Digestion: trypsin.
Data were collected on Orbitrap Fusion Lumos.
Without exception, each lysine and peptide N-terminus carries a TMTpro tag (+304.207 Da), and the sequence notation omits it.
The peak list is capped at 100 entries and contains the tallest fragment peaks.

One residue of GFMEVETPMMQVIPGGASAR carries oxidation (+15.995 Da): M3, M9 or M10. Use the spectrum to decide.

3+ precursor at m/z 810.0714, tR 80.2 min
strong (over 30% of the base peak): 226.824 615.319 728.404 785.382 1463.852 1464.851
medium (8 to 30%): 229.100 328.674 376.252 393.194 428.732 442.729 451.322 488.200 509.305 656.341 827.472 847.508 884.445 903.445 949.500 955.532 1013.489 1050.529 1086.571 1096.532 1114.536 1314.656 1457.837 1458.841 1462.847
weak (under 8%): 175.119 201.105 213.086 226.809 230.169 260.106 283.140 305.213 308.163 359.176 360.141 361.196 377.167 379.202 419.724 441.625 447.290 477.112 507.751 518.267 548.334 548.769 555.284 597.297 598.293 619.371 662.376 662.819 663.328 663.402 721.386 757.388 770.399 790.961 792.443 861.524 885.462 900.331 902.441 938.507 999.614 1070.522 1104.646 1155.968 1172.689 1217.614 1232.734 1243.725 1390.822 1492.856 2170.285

GFM[+15.9949]EVETPMMQVIPGGASAR, modified at M3. Placement on M3 fits b4 at 785.382, b6 at 1013.489 and b7 at 1114.536; placement on M9 does not. M3 fits b4 at 785.382, b6 at 1013.489 and b7 at 1114.536; the alternative, M10, fails to.

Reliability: high, 99%
Matched peaks:
y1: 175.119
y6: 518.267
y7: 615.319
y7^2: 308.163
y8: 728.404
y9: 827.472
y10: 955.532
y11: 1086.571
y12: 1217.614
y13: 1314.656
b2: 509.305
b3: 656.341
b4: 785.382
b5: 884.445
b6: 1013.489
b7: 1114.536
y7-NH3: 598.293
y10-NH3: 938.507
b4-CH4SO: 721.386
b7-H2O: 1096.532
a4: 757.388
internal PGGA: 283.140
internal MQV: 359.176
internal PMM: 360.141
internal PMMQ: 488.200
tag ion: 305.213